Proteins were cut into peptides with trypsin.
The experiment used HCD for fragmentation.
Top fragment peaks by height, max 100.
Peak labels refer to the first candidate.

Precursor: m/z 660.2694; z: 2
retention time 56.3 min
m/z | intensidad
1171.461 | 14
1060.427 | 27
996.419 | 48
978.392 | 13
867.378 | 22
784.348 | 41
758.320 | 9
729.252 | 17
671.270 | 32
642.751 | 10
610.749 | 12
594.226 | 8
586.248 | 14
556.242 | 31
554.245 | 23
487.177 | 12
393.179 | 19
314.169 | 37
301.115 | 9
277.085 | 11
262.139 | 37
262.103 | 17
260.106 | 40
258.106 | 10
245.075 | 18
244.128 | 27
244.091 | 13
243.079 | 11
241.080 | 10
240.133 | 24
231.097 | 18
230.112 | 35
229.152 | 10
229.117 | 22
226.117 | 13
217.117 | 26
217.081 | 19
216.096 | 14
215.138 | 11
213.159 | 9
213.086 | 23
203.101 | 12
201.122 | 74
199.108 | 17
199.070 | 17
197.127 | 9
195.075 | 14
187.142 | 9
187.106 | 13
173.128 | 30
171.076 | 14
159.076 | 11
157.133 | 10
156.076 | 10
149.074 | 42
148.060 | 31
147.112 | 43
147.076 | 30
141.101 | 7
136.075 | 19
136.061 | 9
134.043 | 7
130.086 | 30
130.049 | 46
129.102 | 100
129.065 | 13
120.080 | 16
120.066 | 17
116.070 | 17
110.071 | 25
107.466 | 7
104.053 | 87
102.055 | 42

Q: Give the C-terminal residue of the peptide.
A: Lysine, i.e. K.

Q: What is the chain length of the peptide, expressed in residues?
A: Its length is 10 residues.

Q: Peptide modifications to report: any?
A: Yes, the peptide bears oxidation on M4.

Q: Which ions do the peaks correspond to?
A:
y1 147.112
y2 262.139
y3 393.179
y4 556.242
y5 671.270
y6 784.348
y8 1060.427
b2 260.106
y1-H2O 129.102
y1-NH3 130.086
y2-H2O 244.128
y9-NH3 1171.461
b2-NH3 243.079
Imm-E 102.055
Imm-M 104.053
Imm-Y 136.075

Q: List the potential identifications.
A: MQEM(+15.99)LDYMDK
Match confidence: almost certain, 99%
Also possible: nothing close